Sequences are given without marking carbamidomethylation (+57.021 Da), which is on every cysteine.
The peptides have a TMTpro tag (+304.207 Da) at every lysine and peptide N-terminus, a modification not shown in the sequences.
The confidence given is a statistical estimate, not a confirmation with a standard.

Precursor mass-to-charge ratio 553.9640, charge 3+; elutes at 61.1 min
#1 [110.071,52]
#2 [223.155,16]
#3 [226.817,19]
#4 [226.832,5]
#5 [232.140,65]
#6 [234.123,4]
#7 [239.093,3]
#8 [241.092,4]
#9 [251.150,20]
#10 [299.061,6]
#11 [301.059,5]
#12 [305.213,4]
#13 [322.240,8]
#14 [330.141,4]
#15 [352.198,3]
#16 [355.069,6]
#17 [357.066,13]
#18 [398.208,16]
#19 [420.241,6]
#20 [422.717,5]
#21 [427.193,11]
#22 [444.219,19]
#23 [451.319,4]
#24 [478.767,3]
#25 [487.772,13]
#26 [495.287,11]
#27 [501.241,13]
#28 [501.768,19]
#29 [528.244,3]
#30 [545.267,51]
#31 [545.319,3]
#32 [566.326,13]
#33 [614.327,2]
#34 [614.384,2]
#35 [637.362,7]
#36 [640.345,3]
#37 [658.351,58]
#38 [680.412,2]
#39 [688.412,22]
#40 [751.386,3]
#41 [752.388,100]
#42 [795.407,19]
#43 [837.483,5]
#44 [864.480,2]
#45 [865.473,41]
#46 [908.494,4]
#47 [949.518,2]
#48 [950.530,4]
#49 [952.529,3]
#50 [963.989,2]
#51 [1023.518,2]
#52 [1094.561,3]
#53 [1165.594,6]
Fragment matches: 232.140 y2; 444.219 y4; 545.267 y5; 658.351 y6; 795.407 y7; 398.208 y7²⁺; 908.494 y8; 1023.518 y9; 1094.561 y10; 1165.594 y11; 495.287 b1; 566.326 b2; 637.362 b3; 752.388 b4; 865.473 b5; 501.768 b6²⁺; 330.141 y3-NH3; 427.193 y4-NH3; 528.244 y5-NH3; 640.345 y6-H2O; 837.483 a5; 223.155 internal IH-CO; 251.150 internal IH; 352.198 internal HIT; 110.071 immonium H; 305.213 cleaved tag
Suggested sequence: W(kyn)AADIHITPDGR (good)
Modifications: oxidation to kynurenine on W1
Precursor error: +0.0 ppm
Measured neutral mass: 1658.870 Da
Residues the ladder does not order: P9-D10, G11-R12

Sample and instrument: enzyme=trypsin. MS instrument: Orbitrap Fusion Lumos.